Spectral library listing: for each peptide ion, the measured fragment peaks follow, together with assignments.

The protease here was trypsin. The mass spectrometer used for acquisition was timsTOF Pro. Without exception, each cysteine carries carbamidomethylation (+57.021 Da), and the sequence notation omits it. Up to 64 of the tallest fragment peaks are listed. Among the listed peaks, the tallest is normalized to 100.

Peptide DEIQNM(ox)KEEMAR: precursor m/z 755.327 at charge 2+
245.0772 10.4 <b2>
453.1800 11.6
463.2118 9.7
472.1082 9.9
476.2383 9.6
484.2153 9.7
486.2193 24.3 <b4>
489.1560 10.3
506.2393 16.6 <y4>
512.7307 21.2 <y8^2>
535.6336 9.0
560.7374 10.0
568.2440 29.2 <y9-NH3^2>
568.7321 12.6
570.2053 9.5
576.2701 14.2
577.2438 16.0
578.2502 18.1
593.2499 10.2
601.2963 12.0
611.7579 11.0
618.6898 14.0
627.2098 11.2
631.7443 10.1
633.2910 65.0 <y10^2>
635.2779 23.1 <y5>
636.2734 11.0
638.7963 13.6
645.2512 10.5
663.3058 10.1
665.2875 11.1
678.2571 13.5
681.2474 12.8
697.8219 10.0 <y11^2>
698.3176 22.4
698.8083 12.2
703.3149 12.4
709.8126 21.2
715.3207 17.1
715.8143 37.2
723.3125 10.4
723.3308 100.0
732.8376 9.0
738.3278 10.8
747.2920 9.1 <b6>
747.8173 17.5
748.3077 15.1
749.3546 15.3
757.2765 11.7
761.2939 11.7
763.3683 22.1 <y6>
774.3731 11.2
834.2416 12.5
943.4291 11.6
960.4467 16.9
970.4199 9.2
1024.4442 32.7 <y8>
1025.4712 9.2
1088.5245 10.6
1119.4438 9.1
1152.4983 16.0
1152.5239 12.0 <y9>
1153.4795 11.6
1155.4989 13.4
Certainty: 0.99

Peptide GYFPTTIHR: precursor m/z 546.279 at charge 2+
245.6469 3.5
277.1536 4.0
278.0573 3.1
286.0998 3.1
295.1523 7.0 <y2-NH3>
310.1337 4.1
312.1765 3.5 <y2>
314.6758 3.5
337.1783 4.2
344.6918 4.2
347.0770 3.3
347.6567 3.8
354.0658 3.0
362.7041 6.8 <y6^2>
380.6422 4.0
393.1801 3.7
398.0789 3.9
400.1504 3.5
411.1895 3.4
413.2331 4.0 <internal PTTI>
423.7798 5.5
453.2411 3.7 <internal TTIH>
473.6345 3.7
474.2665 3.6
491.6924 3.2
499.6440 4.8
508.2946 4.2 <y4-H2O>
509.2311 4.3 <internal YFPT>
519.1348 3.8
520.1602 3.4
522.7720 4.3
526.3043 23.3 <y4>
527.2969 5.1
528.6678 3.9
532.6769 3.5
537.1853 3.2
550.2070 4.7
551.2739 5.8
603.3046 3.6
609.3459 4.4 <y5-H2O>
610.3200 5.3 <y5-NH3>
611.3318 3.9
627.3481 45.4 <y5>
629.0409 3.3
636.7901 3.3
638.3328 4.1
681.3839 3.9
681.7137 3.8
705.2876 3.3
706.3908 8.4 <y6-H2O>
707.3790 14.9 <y6-NH3>
708.3708 3.3
715.1331 4.7
724.4008 100.0 <y6>
732.3152 3.6
787.3533 3.3
835.1956 3.7
864.3784 3.3
871.4713 5.1 <y7>
872.4590 6.5
873.7646 3.9
906.4441 3.1
908.4142 5.3
928.2477 3.3
Certainty: 0.99